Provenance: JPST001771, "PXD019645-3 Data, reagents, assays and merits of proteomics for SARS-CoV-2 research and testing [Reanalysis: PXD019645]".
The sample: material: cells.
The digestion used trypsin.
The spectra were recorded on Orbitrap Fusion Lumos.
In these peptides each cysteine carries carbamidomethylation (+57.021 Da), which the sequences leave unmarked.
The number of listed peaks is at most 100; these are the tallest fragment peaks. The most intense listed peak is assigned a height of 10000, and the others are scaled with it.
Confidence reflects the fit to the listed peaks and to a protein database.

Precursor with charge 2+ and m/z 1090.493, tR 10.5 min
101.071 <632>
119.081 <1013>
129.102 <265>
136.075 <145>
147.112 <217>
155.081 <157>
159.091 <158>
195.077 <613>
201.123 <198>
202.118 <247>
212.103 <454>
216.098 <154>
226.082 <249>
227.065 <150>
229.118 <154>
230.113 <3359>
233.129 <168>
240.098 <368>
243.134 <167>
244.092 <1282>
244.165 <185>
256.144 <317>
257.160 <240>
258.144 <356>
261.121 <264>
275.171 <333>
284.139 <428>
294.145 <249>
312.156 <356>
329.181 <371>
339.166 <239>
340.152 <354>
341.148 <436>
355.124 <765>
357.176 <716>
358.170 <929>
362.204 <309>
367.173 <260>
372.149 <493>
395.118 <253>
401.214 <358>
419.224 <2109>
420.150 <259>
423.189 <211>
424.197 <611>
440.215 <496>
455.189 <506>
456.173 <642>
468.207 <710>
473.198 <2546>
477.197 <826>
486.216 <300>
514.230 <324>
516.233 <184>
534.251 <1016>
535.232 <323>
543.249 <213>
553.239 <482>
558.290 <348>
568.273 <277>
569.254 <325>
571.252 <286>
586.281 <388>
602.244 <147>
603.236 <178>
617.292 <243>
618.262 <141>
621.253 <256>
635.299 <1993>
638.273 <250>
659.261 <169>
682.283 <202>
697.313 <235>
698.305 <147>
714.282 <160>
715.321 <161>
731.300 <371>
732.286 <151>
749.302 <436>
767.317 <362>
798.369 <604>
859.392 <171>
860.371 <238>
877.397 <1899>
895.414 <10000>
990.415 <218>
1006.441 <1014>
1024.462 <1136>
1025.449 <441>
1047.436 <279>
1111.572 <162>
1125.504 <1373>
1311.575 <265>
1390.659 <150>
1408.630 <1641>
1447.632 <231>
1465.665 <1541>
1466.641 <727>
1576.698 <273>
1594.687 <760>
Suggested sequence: TQQDIEGPWTEPYTDGSQK [very strong]
Modifications: none | Monoisotopic mass: 2178.9706 Da | Measured neutral mass: 2178.971 Da
Fragment matches:
- imm(Q), 101.071
- y(1)-H2O, 129.102
- imm(Y), 136.075
- y(1), 147.112
- internal GP, 155.081
- imm(W), 159.091
- internal DI-CO, 201.123
- a(2), 202.118
- b(2)-H2O, 212.103
- internal SQ, 216.098
- internal DI, 229.118
- b(2), 230.113
- internal PY-CO, 233.129
- internal IE, 243.134
- internal QD, 244.092
- internal PW-CO, 256.144
- y(2)-H2O, 257.160
- y(2)-NH3, 258.144
- internal PY, 261.121
- y(2), 275.171
- internal PW, 284.139
- b(3)-NH3, 341.148
- internal QDI, 357.176
- b(3), 358.170
- y(3), 362.204
- internal QQD, 372.149
- y(4)-H2O, 401.214
- y(4), 419.224
- b(4)-H2O, 455.189
- b(4)-NH3, 456.173
- b(4), 473.198
- internal PYTD, 477.197
- internal QDIE, 486.216
- internal PWTE, 514.230
- y(5)-H2O, 516.233
- y(5), 534.251
- a(5), 558.290
- b(5)-H2O, 568.273
- b(5)-NH3, 569.254
- b(5), 586.281
- y(6)-H2O, 617.292
- y(6)-NH3, 618.262
- internal PYTDGS, 621.253
- y(6), 635.299
- b(6)-H2O, 697.313
- b(6)-NH3, 698.305
- b(6), 715.321
- y(7), 798.369
- y(8)-H2O, 877.397
- y(8), 895.414
- y(9)-H2O, 1006.441
- y(9), 1024.462
- y(10), 1125.504
- y(11), 1311.575
- y(12), 1408.630
- y(13)-H2O, 1447.632
- y(13), 1465.665
- y(14)-H2O, 1576.698
- y(14), 1594.687